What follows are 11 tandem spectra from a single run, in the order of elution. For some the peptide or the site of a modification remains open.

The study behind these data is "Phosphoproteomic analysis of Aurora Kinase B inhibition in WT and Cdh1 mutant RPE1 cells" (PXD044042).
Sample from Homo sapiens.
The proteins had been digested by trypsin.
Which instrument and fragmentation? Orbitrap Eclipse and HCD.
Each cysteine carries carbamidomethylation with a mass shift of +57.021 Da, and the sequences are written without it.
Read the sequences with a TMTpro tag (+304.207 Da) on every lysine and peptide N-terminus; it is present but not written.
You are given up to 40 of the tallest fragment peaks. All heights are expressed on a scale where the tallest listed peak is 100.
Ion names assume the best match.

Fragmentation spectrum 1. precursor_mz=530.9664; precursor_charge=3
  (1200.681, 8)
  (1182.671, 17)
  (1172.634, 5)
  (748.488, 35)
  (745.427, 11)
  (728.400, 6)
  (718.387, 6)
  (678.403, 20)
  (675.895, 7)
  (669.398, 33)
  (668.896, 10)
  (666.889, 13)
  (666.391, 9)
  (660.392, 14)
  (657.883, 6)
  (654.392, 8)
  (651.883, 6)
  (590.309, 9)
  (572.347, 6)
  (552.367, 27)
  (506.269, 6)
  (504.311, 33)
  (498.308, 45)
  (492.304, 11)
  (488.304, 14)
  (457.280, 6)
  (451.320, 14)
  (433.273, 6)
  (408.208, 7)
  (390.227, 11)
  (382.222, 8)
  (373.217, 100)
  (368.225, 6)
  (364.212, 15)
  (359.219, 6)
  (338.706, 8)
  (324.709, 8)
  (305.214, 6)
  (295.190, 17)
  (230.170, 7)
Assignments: {"y1 +K": 451.320, "y2 +T": 552.367, "y4 +PV": 748.488, "b1 +Q": 433.273, "b2²⁺ +R": 295.190, "b3²⁺ +S": 338.706, "b2-NH3": 572.347, "b4-H3PO4": 745.427, "b4-H3PO4²⁺": 373.217, "precursor-H3PO4³⁺": 498.308, "tag ion": 305.214}
Rank 1: QRSS[Phospho]PVTK
Conf.: high
Close rivals: n/a

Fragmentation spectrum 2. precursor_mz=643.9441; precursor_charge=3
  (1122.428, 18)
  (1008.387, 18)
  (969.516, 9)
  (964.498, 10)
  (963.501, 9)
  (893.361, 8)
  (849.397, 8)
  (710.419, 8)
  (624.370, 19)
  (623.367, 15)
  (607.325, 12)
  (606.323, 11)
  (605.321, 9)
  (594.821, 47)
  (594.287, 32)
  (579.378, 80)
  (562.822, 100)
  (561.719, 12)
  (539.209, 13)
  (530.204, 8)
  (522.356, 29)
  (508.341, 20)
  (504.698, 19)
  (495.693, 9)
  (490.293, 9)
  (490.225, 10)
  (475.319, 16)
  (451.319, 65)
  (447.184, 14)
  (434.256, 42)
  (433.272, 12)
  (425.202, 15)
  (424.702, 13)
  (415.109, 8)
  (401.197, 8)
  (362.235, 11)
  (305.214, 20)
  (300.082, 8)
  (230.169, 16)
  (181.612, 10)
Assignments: {"y1 +K": 451.319, "y2 +A": 522.356, "y3 +G": 579.378, "y4 +M": 710.419, "b1 +E": 434.256, "b2 +C": 594.287, "b5-H3PO4": 893.361, "b6-H3PO4": 1008.387, "b7-H3PO4": 1122.428, "tag ion": 305.214}
Rank 1: ECDS[Phospho]DDNMGAK
Conf.: high
Close rivals: n/a

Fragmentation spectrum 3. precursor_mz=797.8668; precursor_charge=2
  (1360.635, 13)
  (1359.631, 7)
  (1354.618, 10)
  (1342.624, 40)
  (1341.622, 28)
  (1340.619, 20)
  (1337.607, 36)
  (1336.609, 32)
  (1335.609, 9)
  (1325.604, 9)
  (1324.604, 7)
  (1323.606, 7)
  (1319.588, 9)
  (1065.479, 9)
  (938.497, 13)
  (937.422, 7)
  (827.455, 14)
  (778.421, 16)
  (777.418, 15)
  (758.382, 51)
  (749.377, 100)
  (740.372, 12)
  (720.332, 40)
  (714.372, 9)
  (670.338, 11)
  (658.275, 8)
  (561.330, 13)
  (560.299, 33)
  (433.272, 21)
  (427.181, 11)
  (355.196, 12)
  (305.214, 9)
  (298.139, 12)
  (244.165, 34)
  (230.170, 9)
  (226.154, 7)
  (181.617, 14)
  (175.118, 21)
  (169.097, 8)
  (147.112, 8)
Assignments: {"y1 +R": 175.118, "y6": 720.332, "b1 +Q": 433.272, "b2 +Q": 561.330, "b4-H3PO4": 777.418, "tag ion": 305.214}
Rank 1: QQFS[Phospho]PSMTER
Conf.: fairly high
Close rivals: n/a

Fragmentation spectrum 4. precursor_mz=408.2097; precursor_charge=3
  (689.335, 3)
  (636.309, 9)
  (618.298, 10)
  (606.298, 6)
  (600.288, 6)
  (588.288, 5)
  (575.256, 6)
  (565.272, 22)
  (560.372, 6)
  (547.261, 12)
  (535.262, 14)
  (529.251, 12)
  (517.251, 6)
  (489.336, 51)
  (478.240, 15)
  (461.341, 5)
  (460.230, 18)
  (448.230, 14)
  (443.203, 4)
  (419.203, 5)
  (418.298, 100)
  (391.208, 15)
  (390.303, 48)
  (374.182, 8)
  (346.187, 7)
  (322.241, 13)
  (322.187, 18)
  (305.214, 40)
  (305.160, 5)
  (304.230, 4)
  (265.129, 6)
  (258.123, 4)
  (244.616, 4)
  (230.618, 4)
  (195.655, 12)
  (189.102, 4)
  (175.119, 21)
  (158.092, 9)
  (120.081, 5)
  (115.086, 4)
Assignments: {"y1 +R": 175.119, "y2 +F": 322.187, "b1 +I": 418.298, "b2 +A": 489.336, "b3 +A": 560.372, "y1-NH3": 158.092, "y2-NH3": 305.160, "y3-H3PO4": 391.208, "y4-H3PO4": 478.240, "y5-H3PO4": 565.272, "y6-H3PO4": 636.309, "a1": 390.303, "a2": 461.341, "imm F": 120.081, "tag ion": 305.214}
Rank 1: IAASSS[Phospho]FR
Conf.: fairly high
Close rivals: IAASS[Phospho]SFR (very low)

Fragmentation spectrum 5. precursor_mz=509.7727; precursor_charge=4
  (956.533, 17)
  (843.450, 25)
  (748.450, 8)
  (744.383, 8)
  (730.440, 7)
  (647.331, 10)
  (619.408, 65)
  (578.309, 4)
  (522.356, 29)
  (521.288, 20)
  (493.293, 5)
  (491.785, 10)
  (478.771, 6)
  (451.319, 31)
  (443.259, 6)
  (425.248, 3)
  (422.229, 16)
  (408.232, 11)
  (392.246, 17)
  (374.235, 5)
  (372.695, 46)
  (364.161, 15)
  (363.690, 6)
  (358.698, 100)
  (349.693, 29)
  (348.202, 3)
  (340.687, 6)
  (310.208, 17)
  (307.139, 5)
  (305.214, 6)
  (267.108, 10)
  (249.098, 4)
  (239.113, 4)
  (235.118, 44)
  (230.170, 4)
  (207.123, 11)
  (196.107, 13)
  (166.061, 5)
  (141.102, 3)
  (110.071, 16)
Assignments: {"y1 +K": 451.319, "y2 +A": 522.356, "y3 +P": 619.408, "y3²⁺": 310.208, "y4 +E": 748.450, "y5²⁺ +H": 443.259, "y6²⁺ +P": 491.785, "b1 +S": 392.246, "b2 +E": 521.288, "b3 +G": 578.309, "y4-H2O": 730.440, "b4-H3PO4": 647.331, "b5-H3PO4": 744.383, "b6-H3PO4": 843.450, "b7-H3PO4": 956.533, "a2": 493.293, "int(PH-CO)": 207.123, "int(PH)": 235.118, "int(HE-CO)": 239.113, "int(HE-H2O)": 249.098, "int(HE)": 267.108, "int(LPH)": 348.202, "int(PHE)": 364.161, "imm H": 110.071, "tag ion": 305.214}
Rank 1: SEGS[Phospho]PVLPHEPAK
Conf.: high
Close rivals: n/a

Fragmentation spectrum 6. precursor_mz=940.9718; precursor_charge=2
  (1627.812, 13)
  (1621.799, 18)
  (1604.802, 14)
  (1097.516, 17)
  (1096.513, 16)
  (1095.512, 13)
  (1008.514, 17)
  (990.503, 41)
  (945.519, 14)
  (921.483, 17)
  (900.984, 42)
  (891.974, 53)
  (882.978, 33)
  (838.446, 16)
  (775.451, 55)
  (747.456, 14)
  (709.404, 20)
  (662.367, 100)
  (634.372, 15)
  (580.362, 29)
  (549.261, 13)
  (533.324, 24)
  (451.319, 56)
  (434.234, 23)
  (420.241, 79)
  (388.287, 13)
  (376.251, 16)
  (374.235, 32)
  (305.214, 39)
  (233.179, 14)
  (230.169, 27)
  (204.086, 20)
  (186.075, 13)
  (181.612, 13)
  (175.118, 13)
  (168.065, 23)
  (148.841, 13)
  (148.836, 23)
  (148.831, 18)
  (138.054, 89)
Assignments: {"y1 +K": 451.319, "y2 +E": 580.362, "y3 +E": 709.404, "y4 +E": 838.446, "b1 +D": 420.241, "b2 +I": 533.324, "b3 +E": 662.367, "b4 +I": 775.451, "y5-H3PO4": 921.483, "y6-H3PO4": 1008.514, "b6-H3PO4": 945.519, "a3": 634.372, "a4": 747.456, "tag ion": 305.214}
Rank 1: DIEIST[Phospho]EEEK
Conf.: fairly high
Close rivals: DIEIS[Phospho]TEEEK (very low)

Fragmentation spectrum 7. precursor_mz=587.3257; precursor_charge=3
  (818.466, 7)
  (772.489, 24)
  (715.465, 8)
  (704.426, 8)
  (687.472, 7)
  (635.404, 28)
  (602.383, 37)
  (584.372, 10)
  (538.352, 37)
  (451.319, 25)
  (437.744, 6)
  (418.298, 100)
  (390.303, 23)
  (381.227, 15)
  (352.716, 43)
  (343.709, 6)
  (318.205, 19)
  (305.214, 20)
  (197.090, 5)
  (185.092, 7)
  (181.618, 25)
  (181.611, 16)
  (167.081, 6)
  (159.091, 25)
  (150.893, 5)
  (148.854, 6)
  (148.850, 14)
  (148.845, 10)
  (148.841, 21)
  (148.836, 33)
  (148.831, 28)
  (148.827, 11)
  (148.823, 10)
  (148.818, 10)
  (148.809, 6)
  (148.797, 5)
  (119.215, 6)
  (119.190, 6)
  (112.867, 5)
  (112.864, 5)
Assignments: {"y1 +K": 451.319, "y2 +S": 538.352, "y3 +P": 635.404, "y3²⁺": 318.205, "b1 +I": 418.298, "b3 +PS": 602.383, "b4 +L": 715.465, "b5 +G": 772.489, "y4-H3PO4": 704.426, "y4-H3PO4²⁺": 352.716, "b3-H2O": 584.372, "a1": 390.303, "a4": 687.472, "int(PS-H2O)": 167.081, "int(PS)": 185.092, "imm W": 159.091, "tag ion": 305.214}
Rank 1: IPSLGWS[Phospho]PSK
Conf.: high
Close rivals: n/a

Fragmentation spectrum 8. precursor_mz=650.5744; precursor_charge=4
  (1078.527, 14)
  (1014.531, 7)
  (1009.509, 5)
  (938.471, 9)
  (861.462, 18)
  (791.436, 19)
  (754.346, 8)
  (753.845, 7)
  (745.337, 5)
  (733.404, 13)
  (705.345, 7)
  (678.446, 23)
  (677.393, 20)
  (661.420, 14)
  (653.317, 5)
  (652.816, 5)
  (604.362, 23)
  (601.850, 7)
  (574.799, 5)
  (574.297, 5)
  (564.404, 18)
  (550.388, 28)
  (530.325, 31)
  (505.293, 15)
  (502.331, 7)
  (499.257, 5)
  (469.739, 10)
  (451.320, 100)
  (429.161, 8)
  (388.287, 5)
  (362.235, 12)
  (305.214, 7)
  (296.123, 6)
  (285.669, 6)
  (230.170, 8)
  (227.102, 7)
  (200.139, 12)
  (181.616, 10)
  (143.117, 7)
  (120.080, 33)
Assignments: {"y1 +K": 451.320, "y2 +L": 564.404, "y3 +N": 678.446, "b1 +G": 362.235, "b3 +PA": 530.325, "b4 +F": 677.393, "b5 +N": 791.436, "b6 +M[Oxidation]": 938.471, "b7 +A": 1009.509, "y3-NH3": 661.420, "b8-H3PO4": 1078.527, "a3": 502.331, "int(PE)": 227.102, "int(PESD)": 429.161, "imm F": 120.080, "tag ion": 305.214}
Rank 1: GPAFNM[Oxidation]AS[Phospho]PESDFGINLK
Conf.: fairly high
Close rivals: n/a

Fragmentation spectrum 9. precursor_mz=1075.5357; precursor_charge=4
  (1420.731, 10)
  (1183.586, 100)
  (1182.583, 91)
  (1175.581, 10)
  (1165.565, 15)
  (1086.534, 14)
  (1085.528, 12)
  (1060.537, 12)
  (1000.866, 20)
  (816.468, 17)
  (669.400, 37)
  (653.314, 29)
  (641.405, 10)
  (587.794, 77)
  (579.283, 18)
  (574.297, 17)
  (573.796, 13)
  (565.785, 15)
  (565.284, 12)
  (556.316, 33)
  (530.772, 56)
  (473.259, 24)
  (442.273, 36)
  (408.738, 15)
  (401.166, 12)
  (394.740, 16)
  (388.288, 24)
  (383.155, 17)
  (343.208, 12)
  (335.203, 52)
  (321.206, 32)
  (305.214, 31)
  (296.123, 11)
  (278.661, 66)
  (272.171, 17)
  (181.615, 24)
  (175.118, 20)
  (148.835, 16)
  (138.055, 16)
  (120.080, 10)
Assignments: {"y1 +R": 175.118, "y3 +PA": 343.208, "y11": 1085.528, "y12 +P": 1182.583, "b1 +H": 442.273, "b2 +N": 556.316, "b2²⁺": 278.661, "b3 +L": 669.400, "b3²⁺": 335.203, "b4 +F": 816.468, "b4²⁺": 408.738, "b5²⁺ +E": 473.259, "b6 +D": 1060.537, "b6²⁺": 530.772, "b7²⁺ +N": 587.794, "b8²⁺ +M": 653.314, "y12-NH3": 1165.565, "b7-NH3²⁺": 579.283, "a3": 641.405, "imm F": 120.080, "tag ion": 305.214, "y11 M+1": 1086.534, "y12 M+1": 1183.586}
Rank 1: HNLFEDNMALPS[Phospho]ESVSSLTDLKPPTGSNQASPAR
Conf.: very low
Close rivals: HNLFEDNMALPSESVS[Phospho]SLTDLKPPTGSNQASPAR (very low); HNLFEDNMALPSES[Phospho]VSSLTDLKPPTGSNQASPAR (very low); HNLFEDNMALPSESVSS[Phospho]LTDLKPPTGSNQASPAR (very low)

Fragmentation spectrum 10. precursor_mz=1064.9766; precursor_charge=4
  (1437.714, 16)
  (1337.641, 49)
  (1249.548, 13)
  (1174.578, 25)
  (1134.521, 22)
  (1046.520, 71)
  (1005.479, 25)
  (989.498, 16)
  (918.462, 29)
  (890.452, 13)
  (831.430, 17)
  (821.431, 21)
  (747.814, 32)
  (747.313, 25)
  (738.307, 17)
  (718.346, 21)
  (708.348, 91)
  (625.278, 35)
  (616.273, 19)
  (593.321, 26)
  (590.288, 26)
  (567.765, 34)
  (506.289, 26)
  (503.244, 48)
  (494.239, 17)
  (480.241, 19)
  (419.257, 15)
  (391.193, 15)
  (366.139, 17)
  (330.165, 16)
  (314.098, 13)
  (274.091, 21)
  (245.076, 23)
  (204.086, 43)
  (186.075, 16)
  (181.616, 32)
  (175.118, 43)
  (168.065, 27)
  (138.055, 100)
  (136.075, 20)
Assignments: {"y1 +R": 175.118, "y3 +TD": 391.193, "y5 +AQ": 590.288, "y6 +Q": 718.346, "y7 +L": 831.430, "y8 +S": 918.462, "y9 +A": 989.498, "y10 +G": 1046.520, "y11 +Q": 1174.578, "y12 +Y": 1337.641, "b2 +GG": 419.257, "b3 +S": 506.289, "b4 +S": 593.321, "b5 +D": 708.348, "b6 +L": 821.431, "b7-H3PO4": 890.452, "b8-H3PO4": 1005.479, "b9-H3PO4": 1134.521, "b10-H3PO4": 1249.548, "int(DE)": 245.076, "int(ITD)": 330.165, "imm Y": 136.075}
Rank 1: GGSSDLS[Phospho]DEDEDAEDSSANIITDLVYQGASLQAQTDR
Conf.: high
Close rivals: n/a

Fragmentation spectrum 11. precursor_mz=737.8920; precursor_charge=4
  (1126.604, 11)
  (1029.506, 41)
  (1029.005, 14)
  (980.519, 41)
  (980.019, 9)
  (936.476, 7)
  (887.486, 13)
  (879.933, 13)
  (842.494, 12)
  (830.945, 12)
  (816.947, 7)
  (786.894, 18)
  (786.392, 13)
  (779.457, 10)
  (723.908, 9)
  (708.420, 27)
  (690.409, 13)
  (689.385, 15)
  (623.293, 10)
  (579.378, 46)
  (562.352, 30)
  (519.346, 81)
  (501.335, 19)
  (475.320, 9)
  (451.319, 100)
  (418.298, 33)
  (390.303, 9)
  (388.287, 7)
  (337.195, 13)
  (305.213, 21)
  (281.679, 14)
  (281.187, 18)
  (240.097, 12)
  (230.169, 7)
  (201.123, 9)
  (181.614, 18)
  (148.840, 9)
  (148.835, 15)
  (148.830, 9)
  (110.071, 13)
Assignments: {"y1 +K": 451.319, "y2 +Q": 579.378, "y3 +E": 708.420, "y4 +A": 779.457, "y9²⁺": 689.385, "b1 +L": 418.298, "b2 +T": 519.346, "b5 +PPE": 842.494, "b11²⁺": 786.392, "b15²⁺": 1029.005, "y2-NH3": 562.352, "y2-NH3²⁺": 281.679, "y3-H2O": 690.409, "b2-H2O": 501.335, "b8-H3PO4": 1126.604, "b15-H3PO4²⁺": 980.019, "a1": 390.303, "imm H": 110.071, "tag ion": 305.213, "b11²⁺ M+1": 786.894}
Rank 1: LTPPESQS[Phospho]PLHWLADLAEQK
Conf.: medium
Close rivals: LTPPES[Phospho]QSPLHWLADLAEQK (very low)